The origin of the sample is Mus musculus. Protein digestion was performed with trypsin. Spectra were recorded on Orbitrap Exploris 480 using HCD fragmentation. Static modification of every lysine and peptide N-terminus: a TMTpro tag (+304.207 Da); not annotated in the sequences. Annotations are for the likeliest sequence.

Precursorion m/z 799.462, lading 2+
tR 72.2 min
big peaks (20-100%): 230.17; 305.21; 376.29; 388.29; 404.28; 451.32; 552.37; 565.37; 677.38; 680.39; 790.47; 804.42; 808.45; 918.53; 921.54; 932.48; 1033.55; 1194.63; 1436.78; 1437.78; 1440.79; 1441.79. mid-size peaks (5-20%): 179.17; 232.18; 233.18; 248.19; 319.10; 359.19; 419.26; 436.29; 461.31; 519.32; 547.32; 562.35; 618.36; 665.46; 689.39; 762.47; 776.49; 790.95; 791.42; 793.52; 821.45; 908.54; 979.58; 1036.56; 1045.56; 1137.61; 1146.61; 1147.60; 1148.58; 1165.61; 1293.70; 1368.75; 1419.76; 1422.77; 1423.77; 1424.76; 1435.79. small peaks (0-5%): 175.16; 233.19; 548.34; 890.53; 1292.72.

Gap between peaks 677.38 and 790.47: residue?
The gap comes to 113.09. The residue that fits is leucine or isoleucine (L/I), residue mass 113.08.

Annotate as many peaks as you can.
677.38 [b4+]; 305.21 [whole tag]; 451.32 [y1+]; 404.28 [b1+]; 565.37 [y2+]; 376.29 [a1+]; 1033.55 [b7+]; 680.39 [y3+]; 921.54 [y5+]; 808.45 [y4+]; 790.47 [b5+]; 1194.63 [y8+]; 918.53 [b6+]; 1147.60 [b8+]; 461.31 [b2+]; 562.35 [b3+]; 1036.56 [y6+]; 790.95 [prec-NH3++]; 791.42 [y4-NH3+]; 762.47 [a5+]; 1137.61 [y7+]; 890.53 [a6+]; 548.34 [y2-NH3+]

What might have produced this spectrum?
VGTDIQDNK
Reliability: 99%
Alternatives: none found